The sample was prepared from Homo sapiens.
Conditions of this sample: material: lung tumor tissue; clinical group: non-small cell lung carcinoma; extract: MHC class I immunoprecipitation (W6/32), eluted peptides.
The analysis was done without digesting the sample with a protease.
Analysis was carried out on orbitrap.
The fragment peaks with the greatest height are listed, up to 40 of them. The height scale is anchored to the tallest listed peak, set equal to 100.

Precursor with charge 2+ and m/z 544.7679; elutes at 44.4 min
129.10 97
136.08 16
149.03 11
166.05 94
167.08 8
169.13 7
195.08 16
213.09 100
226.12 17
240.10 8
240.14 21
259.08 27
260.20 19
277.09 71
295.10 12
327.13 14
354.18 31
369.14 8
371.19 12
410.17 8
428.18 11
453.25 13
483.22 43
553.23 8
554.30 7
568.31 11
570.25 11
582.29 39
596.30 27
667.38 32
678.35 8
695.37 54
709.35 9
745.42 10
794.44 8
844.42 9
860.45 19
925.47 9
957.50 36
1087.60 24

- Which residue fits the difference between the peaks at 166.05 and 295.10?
  Spacing 129.05 -> glutamate (E), residue mass 129.04.

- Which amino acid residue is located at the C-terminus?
  M, methionine.

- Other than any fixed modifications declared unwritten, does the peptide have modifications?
  Yes. Modification(s): oxidation on M9.

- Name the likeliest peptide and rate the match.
  VPQQELVEM[+15.9949]
P(correct): 99%

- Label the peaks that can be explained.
  y1 = 166.05; y2-H2O = 277.09; b6 = 695.37; internal PQQE = 483.22; b5 = 582.29; a6 = 667.38; internal PQQ = 354.18; internal PQQEL = 596.30; b4 = 453.25; y2 = 295.10; internal QEL = 371.19; b7 = 794.44; b6-NH3 = 678.35; a5 = 554.30; a2 = 169.13

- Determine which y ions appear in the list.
  y1 and y2.

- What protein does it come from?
  Epithelial sodium channel subunit beta (SCNN1B, P51168), residues 230 to 238.